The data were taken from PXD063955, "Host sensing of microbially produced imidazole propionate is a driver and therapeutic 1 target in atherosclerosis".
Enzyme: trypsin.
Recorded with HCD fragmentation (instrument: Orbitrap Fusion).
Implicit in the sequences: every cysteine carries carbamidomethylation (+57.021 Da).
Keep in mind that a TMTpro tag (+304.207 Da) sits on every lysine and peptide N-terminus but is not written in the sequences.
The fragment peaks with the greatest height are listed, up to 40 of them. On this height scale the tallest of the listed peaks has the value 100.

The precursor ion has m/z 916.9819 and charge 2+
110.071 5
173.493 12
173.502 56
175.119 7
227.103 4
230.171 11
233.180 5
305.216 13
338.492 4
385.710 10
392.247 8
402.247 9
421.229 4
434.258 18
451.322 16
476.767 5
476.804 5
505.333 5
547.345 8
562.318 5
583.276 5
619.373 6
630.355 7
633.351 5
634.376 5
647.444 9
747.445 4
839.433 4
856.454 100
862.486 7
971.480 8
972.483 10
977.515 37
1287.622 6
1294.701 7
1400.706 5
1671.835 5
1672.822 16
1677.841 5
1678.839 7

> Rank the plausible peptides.
1. ELSLDDPEVEQVR, probability 99%

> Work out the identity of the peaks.
y1 +R = 175.12, y3 +QV = 402.25, y5 +VE = 630.36, y7 +PE = 856.45, y8 +D = 971.48, b1 +E = 434.26, b2 +L = 547.35, b3 +S = 634.38, b5 +LD = 862.49, b6 +D = 977.52, y7-NH3 = 839.43, int. PE = 227.10, int. PEVEQ = 583.28, intact tag = 305.22

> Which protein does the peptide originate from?
Alanyl-tRNA editing protein Aarsd1 (Aarsd1, Q3THG9), residues 172 to 184 (other genes whose proteins hold it: 1).